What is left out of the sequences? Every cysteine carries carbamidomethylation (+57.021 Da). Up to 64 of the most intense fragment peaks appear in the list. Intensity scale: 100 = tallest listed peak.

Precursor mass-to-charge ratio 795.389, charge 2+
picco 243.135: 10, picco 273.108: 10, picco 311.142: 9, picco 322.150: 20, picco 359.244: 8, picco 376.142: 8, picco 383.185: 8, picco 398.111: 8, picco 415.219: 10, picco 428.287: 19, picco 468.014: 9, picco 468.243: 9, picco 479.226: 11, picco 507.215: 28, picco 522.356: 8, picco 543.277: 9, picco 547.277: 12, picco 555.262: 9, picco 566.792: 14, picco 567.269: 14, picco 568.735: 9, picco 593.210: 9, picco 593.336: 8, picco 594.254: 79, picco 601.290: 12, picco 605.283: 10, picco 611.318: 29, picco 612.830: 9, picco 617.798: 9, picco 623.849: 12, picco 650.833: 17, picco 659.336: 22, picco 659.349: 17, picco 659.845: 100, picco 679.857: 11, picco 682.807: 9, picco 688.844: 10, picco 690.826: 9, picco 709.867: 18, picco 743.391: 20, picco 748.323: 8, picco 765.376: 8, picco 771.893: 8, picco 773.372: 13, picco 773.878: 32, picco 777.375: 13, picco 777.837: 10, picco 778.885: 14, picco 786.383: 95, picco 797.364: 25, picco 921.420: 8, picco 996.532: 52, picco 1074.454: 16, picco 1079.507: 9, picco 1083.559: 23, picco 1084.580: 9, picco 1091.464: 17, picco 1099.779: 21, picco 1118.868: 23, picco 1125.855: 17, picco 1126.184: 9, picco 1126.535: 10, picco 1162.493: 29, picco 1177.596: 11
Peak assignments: 786.383 -> precursor-H2O 2+, 594.254 -> b5, 996.532 -> y10, 1162.493 -> b11, 507.215 -> b4, 1083.559 -> y11, 743.391 -> y7, 322.150 -> int PHS, 428.287 -> y4, 709.867 -> y14 2+, 659.349 -> y13 2+, 650.833 -> y13-NH3 2+, 1091.464 -> b10, 479.226 -> a4, 273.108 -> b2, 748.323 -> b7
Candidate: [Acetyl]-ETPHSPGVEDAPIAK (prob. 0.85); alternatively anything else (prob. 0.15)
Elemental formula: C69H108N18O25 | Monoisotopic mass: 1588.7733 Da | Share of listed intensity explained: 41% | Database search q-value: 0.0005 | Protein match: LIM domain and actin-binding protein 1 (LIMA1, Q9UHB6) | Residues: 486-500 | Protein's organism: Homo sapiens | Measured neutral mass: 1588.763 Da | Residues the ladder does not order: P3-H4, P6-G7, E9-D10, P12-K15

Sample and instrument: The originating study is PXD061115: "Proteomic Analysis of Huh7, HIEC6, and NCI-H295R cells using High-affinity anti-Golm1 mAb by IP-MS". Sample: Homo sapiens. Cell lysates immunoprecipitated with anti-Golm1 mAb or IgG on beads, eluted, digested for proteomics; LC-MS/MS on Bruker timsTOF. Recorded for this sample: strain: HIEC-6; treatment: control IgG pull-down; extract: immunoprecipitation. The digest was prepared with trypsin. Source instrument: Bruker Daltonics timsTOF series.